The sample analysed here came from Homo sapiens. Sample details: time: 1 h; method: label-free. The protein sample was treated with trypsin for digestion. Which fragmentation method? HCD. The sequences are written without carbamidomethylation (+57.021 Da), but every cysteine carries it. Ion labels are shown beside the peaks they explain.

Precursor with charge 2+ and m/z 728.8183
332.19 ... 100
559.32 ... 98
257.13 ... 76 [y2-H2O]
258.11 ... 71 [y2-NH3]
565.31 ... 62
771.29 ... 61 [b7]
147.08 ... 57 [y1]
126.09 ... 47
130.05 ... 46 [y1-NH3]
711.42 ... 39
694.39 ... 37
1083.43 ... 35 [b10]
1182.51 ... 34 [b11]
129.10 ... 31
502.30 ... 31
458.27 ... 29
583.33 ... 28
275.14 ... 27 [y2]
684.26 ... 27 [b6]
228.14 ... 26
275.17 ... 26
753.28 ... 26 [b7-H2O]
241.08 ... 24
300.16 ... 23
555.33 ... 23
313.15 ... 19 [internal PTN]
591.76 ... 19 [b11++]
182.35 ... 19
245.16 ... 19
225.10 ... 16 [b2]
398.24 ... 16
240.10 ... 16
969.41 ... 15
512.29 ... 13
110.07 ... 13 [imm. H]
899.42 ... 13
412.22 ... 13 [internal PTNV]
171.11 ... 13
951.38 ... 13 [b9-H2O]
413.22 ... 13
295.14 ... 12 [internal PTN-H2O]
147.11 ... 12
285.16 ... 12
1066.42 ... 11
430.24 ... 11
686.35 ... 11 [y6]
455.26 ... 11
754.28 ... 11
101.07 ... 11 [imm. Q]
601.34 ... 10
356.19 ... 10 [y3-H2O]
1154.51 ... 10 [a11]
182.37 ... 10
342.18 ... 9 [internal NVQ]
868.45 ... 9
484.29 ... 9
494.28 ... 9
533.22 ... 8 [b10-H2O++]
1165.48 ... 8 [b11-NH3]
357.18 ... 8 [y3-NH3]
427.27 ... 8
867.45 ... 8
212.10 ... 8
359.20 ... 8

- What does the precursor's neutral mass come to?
  The value is 1455.622 Da, the product of (m/z − 1.00728) and 2.

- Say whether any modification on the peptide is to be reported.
  None.

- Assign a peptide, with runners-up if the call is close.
  HSTENDSPTNVQQ - 0.99